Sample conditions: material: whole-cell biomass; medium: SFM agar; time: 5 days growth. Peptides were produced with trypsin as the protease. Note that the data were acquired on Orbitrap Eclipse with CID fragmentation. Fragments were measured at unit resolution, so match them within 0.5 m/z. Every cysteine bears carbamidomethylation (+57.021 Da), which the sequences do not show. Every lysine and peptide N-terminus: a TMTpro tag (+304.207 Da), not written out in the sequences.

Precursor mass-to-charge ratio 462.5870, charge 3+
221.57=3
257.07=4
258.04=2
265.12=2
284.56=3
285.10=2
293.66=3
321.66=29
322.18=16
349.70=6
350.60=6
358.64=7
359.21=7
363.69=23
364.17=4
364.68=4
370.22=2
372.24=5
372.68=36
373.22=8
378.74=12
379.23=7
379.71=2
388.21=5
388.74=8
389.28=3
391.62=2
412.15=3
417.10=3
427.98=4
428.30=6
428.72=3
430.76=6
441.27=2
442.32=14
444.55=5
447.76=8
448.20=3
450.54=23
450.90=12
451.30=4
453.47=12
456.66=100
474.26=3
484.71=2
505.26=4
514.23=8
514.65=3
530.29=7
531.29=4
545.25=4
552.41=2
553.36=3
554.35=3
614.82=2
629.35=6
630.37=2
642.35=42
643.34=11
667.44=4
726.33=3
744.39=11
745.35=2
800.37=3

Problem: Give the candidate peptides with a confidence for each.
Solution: {"HSGGTPADLAR": "confident"}

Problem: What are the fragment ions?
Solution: 321.66 y6++, 359.21 y3+, 372.24 y7++, 442.32 b1+, 447.76 b7-H2O++, 474.26 y4+, 514.23 b8++, 545.25 y5+, 642.35 y6+, 744.39 b5+, 745.35 b5+ iso1, 800.37 y8+